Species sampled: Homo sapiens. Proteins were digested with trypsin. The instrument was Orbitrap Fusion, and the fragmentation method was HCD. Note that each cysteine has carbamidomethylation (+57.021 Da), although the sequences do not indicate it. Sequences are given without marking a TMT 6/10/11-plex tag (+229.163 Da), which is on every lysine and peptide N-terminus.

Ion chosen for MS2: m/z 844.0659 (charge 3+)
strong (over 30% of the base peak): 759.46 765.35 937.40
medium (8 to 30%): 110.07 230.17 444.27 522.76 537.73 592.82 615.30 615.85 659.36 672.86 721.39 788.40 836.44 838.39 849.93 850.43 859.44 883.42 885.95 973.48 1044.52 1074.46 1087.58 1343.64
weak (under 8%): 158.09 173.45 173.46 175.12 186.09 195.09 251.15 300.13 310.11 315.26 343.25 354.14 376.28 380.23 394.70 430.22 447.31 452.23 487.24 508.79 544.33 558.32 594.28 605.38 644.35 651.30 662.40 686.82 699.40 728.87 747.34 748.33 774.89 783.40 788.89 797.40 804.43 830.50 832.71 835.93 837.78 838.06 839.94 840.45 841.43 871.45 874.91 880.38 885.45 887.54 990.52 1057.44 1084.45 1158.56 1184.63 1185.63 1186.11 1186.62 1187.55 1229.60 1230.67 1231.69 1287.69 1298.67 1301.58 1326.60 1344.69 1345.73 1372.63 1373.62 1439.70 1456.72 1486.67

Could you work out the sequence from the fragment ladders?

Given a precursor m/z of 844.0659 and a charge of 3+, the neutral mass equals 2529.176 Da.

For the y series, read from the C-terminus and start from water plus a proton (19.018):
y1 175.12: +156.10 = R
y3 452.23: +277.11 = a gap (could be N + Y, in either order)
y(n) 765.35: +313.12 = residues left unassigned
y(n) 880.38: +115.03 = D
y(n) 937.40: +57.02 = G
y(n) 1074.46: +137.06 = H
y(n) 1187.55: +113.09 = L/I
y(n) 1301.58: +114.03 = N
y(n) 1372.63: +71.05 = A
y(n) 1486.67: +114.04 = N
Mass difference, last y ion to MH+: 1043.51 = residues left unassigned

b fragments, read from the N-terminus, starting with one proton (1.007):
b1 343.25: +342.24 = L/I with the terminal +229.16
b3 544.33: +201.08 = a gap (could be N + S, in either order)
b4 659.36: +115.03 = D
b5 788.40: +129.04 = E
b6 859.44: +71.04 = A
b7 973.48: +114.04 = N
b8 1044.52: +71.04 = A
b9 1158.56: +114.04 = N
b10 1229.60: +71.04 = A
b11 1343.64: +114.04 = N
b12 1456.72: +113.08 = L/I

Reading, N- to C-terminus: L<201.08>DEANANANLHGD<313.12><277.11>R (unresolved stretches are given as masses). Mass does not tell L from I, so L stands for either.

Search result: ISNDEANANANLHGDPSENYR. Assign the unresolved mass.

SN weighs 201.075, for the gap of 201.08.
PSE weighs 313.127, for the gap of 313.12.
NY weighs 277.106, for the gap of 277.11.
The whole peptide comes to 2529.168 Da, against 2529.176 measured.

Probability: 99%
Fragment matches: y6 at 765.35 | y8 at 937.40 | y9 at 1074.46 | b5 at 788.40 | b6 at 859.44 | y9^2 at 537.73 | b4 at 659.36 | prec-NH3^3 at 838.39 | H immonium at 110.07 | b7 at 973.48 | intact tag at 230.17 | b11 at 1343.64 | b15^2 at 883.42 | b8 at 1044.52 | b9 at 1158.56 | AN internal at 186.09 | b15-NH3^2 at 874.91 | y7 at 880.38 | HGD internal at 310.11 | b12 at 1456.72 | y10 at 1187.55 | y3 at 452.23 | y11 at 1301.58 | b1 at 343.25 | b10 at 1229.60 | y1 at 175.12 | b3 at 544.33 | b13^2 at 797.40 | y6-NH3 at 748.33 | a1 at 315.26 | y6-H2O at 747.34 | y1-NH3 at 158.09 | y13 at 1486.67 | b11-NH3 at 1326.60 | NAN internal at 300.13 | y12 13C at 1373.62 | b12-NH3 at 1439.70 | y12 at 1372.63 | y11^2 at 651.30 | LH internal at 251.15 | prec-H2O^3 at 838.06 | y10^2 at 594.28 | b6-H2O at 841.43 | y9-NH3 at 1057.44 | HG internal at 195.09 | y12^2 at 686.82 | b13-NH3^2 at 788.89